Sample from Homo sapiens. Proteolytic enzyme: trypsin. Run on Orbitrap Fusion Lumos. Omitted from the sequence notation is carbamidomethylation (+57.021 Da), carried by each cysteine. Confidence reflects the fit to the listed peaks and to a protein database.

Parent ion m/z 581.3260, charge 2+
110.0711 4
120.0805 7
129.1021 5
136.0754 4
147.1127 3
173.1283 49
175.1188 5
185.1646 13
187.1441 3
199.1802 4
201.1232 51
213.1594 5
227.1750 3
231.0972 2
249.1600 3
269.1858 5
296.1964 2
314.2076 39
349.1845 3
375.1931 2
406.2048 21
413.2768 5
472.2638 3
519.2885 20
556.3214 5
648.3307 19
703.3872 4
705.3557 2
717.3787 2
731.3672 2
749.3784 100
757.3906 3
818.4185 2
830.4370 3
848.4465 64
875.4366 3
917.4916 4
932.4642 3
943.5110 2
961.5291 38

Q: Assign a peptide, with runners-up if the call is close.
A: SLLVTELGSSR (very high, 99%)

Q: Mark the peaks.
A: a2 (173.1283); y1 (175.1188); LV-CO internal (185.1646); LL-CO internal (199.1802); b2 (201.1232); LV internal (213.1594); LL internal (227.1750); TE internal (231.0972); b3-H2O (296.1964); b3 (314.2076); y3 (349.1845); y7^2+ (375.1931); y4 (406.2048); b4 (413.2768); y9-H2O^2+ (472.2638); y5 (519.2885); y6 (648.3307); y7-H2O (731.3672); y7 (749.3784); y8-H2O (830.4370); y8 (848.4465); y9 (961.5291)

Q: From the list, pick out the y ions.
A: y1, y3, y4, y5, y6, y7, y8 and y9.

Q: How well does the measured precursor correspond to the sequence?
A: The error is -2.3 ppm, given a calculated m/z of 581.3273.